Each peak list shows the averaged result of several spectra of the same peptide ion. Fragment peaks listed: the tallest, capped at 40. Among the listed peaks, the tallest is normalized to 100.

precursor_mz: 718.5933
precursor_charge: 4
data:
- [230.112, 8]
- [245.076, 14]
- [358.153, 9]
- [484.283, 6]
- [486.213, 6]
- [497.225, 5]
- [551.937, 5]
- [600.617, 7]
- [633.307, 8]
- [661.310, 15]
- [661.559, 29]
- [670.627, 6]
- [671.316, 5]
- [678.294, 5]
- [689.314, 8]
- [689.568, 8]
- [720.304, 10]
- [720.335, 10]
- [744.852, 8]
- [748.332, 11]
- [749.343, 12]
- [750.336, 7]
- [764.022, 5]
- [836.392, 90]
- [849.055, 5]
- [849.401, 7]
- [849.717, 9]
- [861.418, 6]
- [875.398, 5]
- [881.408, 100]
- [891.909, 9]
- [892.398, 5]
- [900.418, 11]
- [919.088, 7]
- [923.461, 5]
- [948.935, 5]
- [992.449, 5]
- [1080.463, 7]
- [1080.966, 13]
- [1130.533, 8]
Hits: {"TQPGTVKPEEGDRHPYSMLDC(cam)VAQR": "highly likely, 90%"}
Modifications: carbamidomethylation on C21 | Chemical formula: C120H191N37O41S2 | Share of listed intensity explained: 36% | Bond coverage: 7 of 24 | Stretches of unproven order: T1-Q2, G4-K7, P8-S17, C21-R25
Matched peaks: 230.112 [b2]; 633.307 [y5]; 661.310 [y11-H2O++]; 748.332 [y6]; 849.055 [y22+++]; 849.401 [y22+++ isotope]; 861.418 [y7]; 881.408 [y23+++]; 992.449 [y8]; 1080.463 [y18++]; 1080.966 [y18++ isotope]

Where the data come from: The sample under study is from Zea mays. The spectra were recorded with CID fragmentation.